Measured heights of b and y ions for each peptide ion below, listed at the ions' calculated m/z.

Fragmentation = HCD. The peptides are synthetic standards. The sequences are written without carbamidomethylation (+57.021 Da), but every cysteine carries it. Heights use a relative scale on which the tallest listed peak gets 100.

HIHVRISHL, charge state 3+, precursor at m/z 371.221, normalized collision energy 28
132.102	56	y1
251.150	77	b2
269.161	10	y2
313.193	3	y5++
322.193	29	b5++
378.735	11	b6++
388.209	8	b3
422.251	75	b7++
431.256	100	y7++
469.277	4	y4
487.798	47	y8++
490.780	35	b8++
625.378	9	y5
724.446	25	y6
843.495	22	b7
861.505	8	y7

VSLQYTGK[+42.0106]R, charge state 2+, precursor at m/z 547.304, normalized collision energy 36
175.119	10	y1
187.108	13	b2
402.246	17	y3
428.250	1	b4
503.294	39	y4
666.357	100	y5
794.416	56	y6
907.500	24	y7
994.532	28	y8

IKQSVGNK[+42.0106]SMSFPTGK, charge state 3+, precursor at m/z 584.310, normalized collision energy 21
204.134	3	y2
242.186	15	b2
305.182	4	y3
384.191	17	y7++
402.235	38	y4
449.261	67	b8++
457.277	6	b4
492.777	43	b9++
512.760	26	y9++
549.303	46	y5
556.345	33	b5
558.298	24	b10++
569.782	7	y10++
598.292	53	y11++
601.814	17	b11++
636.335	88	y6
675.348	7	b12++
691.343	16	y13++
727.410	12	b7
755.372	36	y14++
767.376	75	y7
819.419	25	y15++
854.408	100	y8
897.515	7	b8
984.547	7	b9

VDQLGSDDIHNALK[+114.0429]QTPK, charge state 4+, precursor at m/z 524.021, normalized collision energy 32
147.113	22	y1
215.103	32	b2
244.166	52	y2
343.161	32	b3
345.213	13	y3
358.208	5	y5++
414.751	5	y6++
456.245	16	b4
473.272	15	y4
575.820	25	y9++
600.299	12	b6
632.362	21	y10++
665.336	8	y17+++
689.875	19	y11++
715.410	25	y5
747.389	36	y12++
790.905	42	y13++
810.902	17	b14++
819.416	100	y14++
828.494	9	y6
875.958	27	y15++
899.531	10	y7
1013.574	24	y8
1150.633	8	y9

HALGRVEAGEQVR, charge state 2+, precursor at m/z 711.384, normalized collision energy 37
175.119	62	y1
209.103	100	b2
274.187	4	y2
322.187	22	b3
379.209	3	b4
402.246	28	y3
510.765	5	b10++
531.289	3	y4
535.310	13	b5
550.794	5	y10++
574.794	33	b11++
588.310	9	y5
607.336	12	y11++
624.328	12	b12++
642.855	14	y12++
659.347	34	y6
763.421	18	b7
788.390	17	y7
834.458	4	b8
887.458	31	y8
1020.522	36	b10
1100.581	4	y10
1148.581	21	b11
1247.649	10	b12

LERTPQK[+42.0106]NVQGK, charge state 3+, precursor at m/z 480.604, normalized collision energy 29
147.113	18	y1
204.134	32	y2
243.134	11	b2
250.645	3	b4++
299.171	16	b5++
332.193	25	y3
358.208	8	y6++
363.201	3	b6++
399.235	11	b3
431.261	23	y4
448.253	44	b7++
470.764	8	y8++
500.283	22	b4
505.275	15	b8++
545.304	55	y5
554.809	8	b9++
599.339	51	y10++
647.349	12	b11++
663.860	100	y11++
715.410	39	y6
725.394	30	b6
895.500	9	b7
1009.543	6	b8

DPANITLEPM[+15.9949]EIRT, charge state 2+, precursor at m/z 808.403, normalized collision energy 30
213.087	30	b2
276.167	9	y2
284.124	42	b3
389.251	12	y3
398.167	100	b4
511.251	45	b5
518.293	3	y4
612.299	12	b6
665.329	2	y5
725.383	7	b7
750.890	2	y13++
762.381	70	y6
854.425	9	b8
891.424	34	y7
1004.508	33	y8
1105.556	76	y9
1218.640	18	y10
1332.683	13	y11
1403.720	4	y12

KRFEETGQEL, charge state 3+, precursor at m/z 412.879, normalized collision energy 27
132.102	100	y1
261.145	4	y2
285.203	4	b2
345.682	5	b5++
396.206	15	b6++
424.717	79	b7++
488.746	75	b8++
553.267	40	b9++
561.314	14	b4
690.357	31	b5
791.405	19	b6
848.426	33	b7
976.485	33	b8

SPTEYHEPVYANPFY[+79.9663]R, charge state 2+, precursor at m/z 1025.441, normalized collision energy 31
175.119	6	y1
415.182	14	b4
578.246	6	b5
662.270	19	y4
715.305	14	b6
736.822	6	y11++
776.313	7	y5
818.353	7	y12++
844.347	45	b7
847.350	8	y6
933.398	6	y14++
1010.413	17	y7
1206.534	100	y9
1388.612	6	b12
1472.636	17	y11

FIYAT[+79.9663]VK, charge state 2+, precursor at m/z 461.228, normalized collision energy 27
147.113	6	y1
246.181	9	y2
261.160	28	b2
331.151	3	y5++
387.694	2	y6++
424.223	2	b3
427.195	1	y3
498.232	6	y4
661.296	100	y5
774.380	12	y6

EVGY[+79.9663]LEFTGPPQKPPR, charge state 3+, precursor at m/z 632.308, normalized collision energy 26
229.118	11	b2
249.163	3	y4++
361.719	1	y6++
369.224	13	y3
410.245	13	y7++
438.756	26	y8++
489.280	31	y9++
497.319	2	y4
562.814	71	y10++
627.336	61	y11++
683.878	85	y12++
722.431	3	y6
805.392	18	y13++
819.484	5	y7
833.903	100	y14++
876.505	5	y8
883.437	2	y15++
977.553	3	y9

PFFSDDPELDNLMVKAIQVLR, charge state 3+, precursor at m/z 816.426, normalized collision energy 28
175.119	5	y1
245.128	49	b2
288.203	3	y2
387.271	3	y3
392.197	12	b3
414.277	4	y7++
463.811	2	y8++
479.229	4	b4
515.330	7	y4
529.331	4	y9++
585.873	1	y10++
594.256	7	b5
628.414	8	y5
642.895	10	y11++
699.451	22	y6
700.408	7	y12++
709.283	14	b6
756.950	8	y13++
821.471	3	y14++
827.546	22	y7
869.998	100	y15++
926.615	16	y8
927.511	22	y16++
935.378	4	b8
985.025	17	y17++
1028.541	46	y18++
1048.462	2	b9
1057.655	15	y9
1102.075	72	y19++
1163.489	3	b10
1170.739	4	y10
1175.609	17	y20++
1277.532	4	b11
1284.782	7	y11
1399.809	7	y12
1512.893	2	y13
1521.657	1	b13

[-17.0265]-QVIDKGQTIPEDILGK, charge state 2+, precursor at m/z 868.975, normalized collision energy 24
147.113	5	y1
204.134	23	y2
317.218	19	y3
324.192	2	b3
427.224	2	b8++
430.302	16	y4
439.219	2	b4
545.329	6	y5
567.314	4	b5
624.335	5	b6
649.869	24	y12++
674.372	2	y6
707.383	13	y13++
710.870	2	b13++
752.394	12	b7
763.925	6	y14++
771.425	100	y7
853.441	6	b8
884.509	11	y8
966.525	32	b9
985.556	11	y9
1113.615	3	y10
1170.636	21	y11
1192.621	2	b11
1307.648	7	b12
1420.732	4	b13
1533.816	5	b14

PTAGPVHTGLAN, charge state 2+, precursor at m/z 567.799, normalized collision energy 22
133.061	57	y1
199.108	43	b2
204.098	14	y2
270.145	14	b3
327.166	18	b4
374.203	4	y4
409.711	4	b9++
466.253	31	b10++
468.749	4	y10++
475.251	20	y5
501.772	100	b11++
519.272	12	y11++
523.287	14	b6
612.310	20	y6
660.346	12	b7
761.394	10	b8
808.431	22	y8
818.416	10	b9
865.453	37	y9
931.500	24	b10
936.490	76	y10
1002.537	41	b11
1037.537	31	y11